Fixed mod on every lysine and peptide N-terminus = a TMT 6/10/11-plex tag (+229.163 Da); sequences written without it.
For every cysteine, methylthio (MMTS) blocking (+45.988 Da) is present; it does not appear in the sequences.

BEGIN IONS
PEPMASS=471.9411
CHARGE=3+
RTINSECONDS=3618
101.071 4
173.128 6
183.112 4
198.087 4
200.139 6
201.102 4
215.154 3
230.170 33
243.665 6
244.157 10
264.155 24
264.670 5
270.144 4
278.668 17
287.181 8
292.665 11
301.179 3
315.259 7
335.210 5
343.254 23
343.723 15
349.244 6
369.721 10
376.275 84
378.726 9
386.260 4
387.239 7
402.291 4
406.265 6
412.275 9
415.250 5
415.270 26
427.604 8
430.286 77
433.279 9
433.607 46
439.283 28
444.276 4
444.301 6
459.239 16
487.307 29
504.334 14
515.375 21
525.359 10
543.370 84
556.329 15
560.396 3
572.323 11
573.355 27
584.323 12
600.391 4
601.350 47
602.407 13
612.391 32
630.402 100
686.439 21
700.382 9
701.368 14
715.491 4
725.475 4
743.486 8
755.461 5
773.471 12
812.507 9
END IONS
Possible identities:
1. LSLSLS[Phospho]QK (confidence 0.99)
Modified residues: phosphorylation on S6; Mass error: -2.2 ppm; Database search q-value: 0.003; Protein: Striated muscle-specific serine/threonine-protein kinase (Speg, Q62407); Protein's organism: Mus musculus; Precursor neutral mass: 1412.801 Da
Peaks accounted for: 101.071: immonium Q, 230.170: cleaved tag, 244.157: y2-NH3++, 287.181: y3-H3PO4++, 315.259: a1, 343.254: b1, 343.723: y4-H3PO4++, 376.275: y1, 387.239: y5-H3PO4++, 402.291: a2, 412.275: b2-H2O, 430.286: b2, 439.283: precursor-H3PO4+++, 487.307: y2-NH3, 504.334: y2, 515.375: a3, 525.359: b3-H2O, 543.370: b3, 573.355: y3-H3PO4, 602.407: a4, 612.391: b4-H2O, 630.402: b4, 686.439: y4-H3PO4, 715.491: a5, 725.475: b5-H2O, 743.486: b5, 773.471: y5-H3PO4, 812.507: b6-H3PO4

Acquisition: Sampled organism(s): Mus musculus. Sample details: strain: C57BL/6J; material: quadriceps muscle; extract: TiO2 phosphopeptide enrichment (acetyl-lysine flow-through); sex: female; mixed groups: young, aged, aged + Corylin, pooled reference. Digestion was done with trypsin. MS/MS acquired on Orbitrap Fusion Lumos.